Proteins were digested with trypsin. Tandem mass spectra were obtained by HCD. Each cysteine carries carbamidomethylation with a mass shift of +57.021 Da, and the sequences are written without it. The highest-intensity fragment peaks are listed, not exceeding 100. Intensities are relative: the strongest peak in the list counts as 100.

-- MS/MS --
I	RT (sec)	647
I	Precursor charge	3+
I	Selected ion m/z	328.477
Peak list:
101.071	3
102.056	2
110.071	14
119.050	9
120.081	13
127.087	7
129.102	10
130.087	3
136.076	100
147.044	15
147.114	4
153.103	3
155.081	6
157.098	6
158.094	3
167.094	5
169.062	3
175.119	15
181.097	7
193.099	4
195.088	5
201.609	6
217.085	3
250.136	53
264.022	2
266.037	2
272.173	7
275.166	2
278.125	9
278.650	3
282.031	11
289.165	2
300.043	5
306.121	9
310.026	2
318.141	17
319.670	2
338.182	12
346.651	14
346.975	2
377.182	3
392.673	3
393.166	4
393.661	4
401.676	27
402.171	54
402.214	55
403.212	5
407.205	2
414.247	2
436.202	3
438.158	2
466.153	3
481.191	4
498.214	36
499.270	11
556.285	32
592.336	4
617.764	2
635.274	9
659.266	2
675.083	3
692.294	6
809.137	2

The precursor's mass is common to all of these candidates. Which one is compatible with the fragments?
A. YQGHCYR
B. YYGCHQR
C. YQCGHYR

A. b and y ions matched in the spectrum: 7 for A, 1 for B and 4 for C.

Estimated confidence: confident
Fragment ions:
136.076	Y immonium
402.171	y6-NH3^2
498.214	y3
318.141	y4^2
175.119	y1
346.651	y5^2
110.071	H immonium
338.182	y2
635.274	y4
692.294	y5
195.088	internal GH
167.094	internal GH-CO
481.191	y3-NH3
101.071	Q immonium
158.094	y1-NH3